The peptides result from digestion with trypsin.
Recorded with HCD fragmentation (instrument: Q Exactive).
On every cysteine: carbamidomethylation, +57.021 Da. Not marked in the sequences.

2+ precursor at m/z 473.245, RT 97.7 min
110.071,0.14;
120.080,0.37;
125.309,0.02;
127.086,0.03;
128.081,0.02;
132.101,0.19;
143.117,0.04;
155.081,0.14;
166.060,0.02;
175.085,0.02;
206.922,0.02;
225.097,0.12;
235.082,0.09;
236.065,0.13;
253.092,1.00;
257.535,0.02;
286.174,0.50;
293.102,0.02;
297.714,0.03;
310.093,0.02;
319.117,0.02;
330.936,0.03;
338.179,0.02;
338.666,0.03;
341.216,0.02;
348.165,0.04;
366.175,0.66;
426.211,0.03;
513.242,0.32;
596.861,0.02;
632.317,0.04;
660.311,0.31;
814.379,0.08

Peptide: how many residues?
8 residues in total.

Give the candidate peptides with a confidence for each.
DHIFFPGL - 95%

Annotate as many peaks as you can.
253.092: b2
366.175: b3
286.174: y3
120.080: immonium F
513.242: b4
660.311: b5
132.101: y1
110.071: immonium H
155.081: int(PG)
225.097: a2
235.082: b2-H2O
814.379: b7
348.165: b3-H2O
632.317: a5
127.086: int(PG-CO)
338.179: a3